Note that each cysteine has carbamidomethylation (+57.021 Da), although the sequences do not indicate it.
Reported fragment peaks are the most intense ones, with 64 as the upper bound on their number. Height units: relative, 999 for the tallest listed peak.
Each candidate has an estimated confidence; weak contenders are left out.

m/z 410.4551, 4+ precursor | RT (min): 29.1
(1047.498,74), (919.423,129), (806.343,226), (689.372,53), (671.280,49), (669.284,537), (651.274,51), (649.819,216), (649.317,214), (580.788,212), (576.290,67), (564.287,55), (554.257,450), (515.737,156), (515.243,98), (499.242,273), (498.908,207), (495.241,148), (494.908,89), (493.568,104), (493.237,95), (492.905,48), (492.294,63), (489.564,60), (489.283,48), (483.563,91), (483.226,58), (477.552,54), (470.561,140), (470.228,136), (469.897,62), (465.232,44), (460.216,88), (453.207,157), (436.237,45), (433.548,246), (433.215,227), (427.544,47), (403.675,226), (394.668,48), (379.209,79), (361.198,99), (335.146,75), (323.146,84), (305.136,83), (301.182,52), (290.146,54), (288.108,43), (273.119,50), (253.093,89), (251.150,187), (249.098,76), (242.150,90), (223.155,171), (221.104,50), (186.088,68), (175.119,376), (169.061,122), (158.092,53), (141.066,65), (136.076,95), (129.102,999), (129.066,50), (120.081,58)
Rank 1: unknown
Neutral mass: 1637.791 Da

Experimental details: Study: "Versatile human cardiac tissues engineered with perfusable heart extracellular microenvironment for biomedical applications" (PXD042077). The sample was sourced from Sus scrofa domesticus. Sample conditions: material: decellularized heart extracellular matrix hydrogel. The digesting enzyme was trypsin. Instrument and fragmentation method: Q Exactive HF, HCD.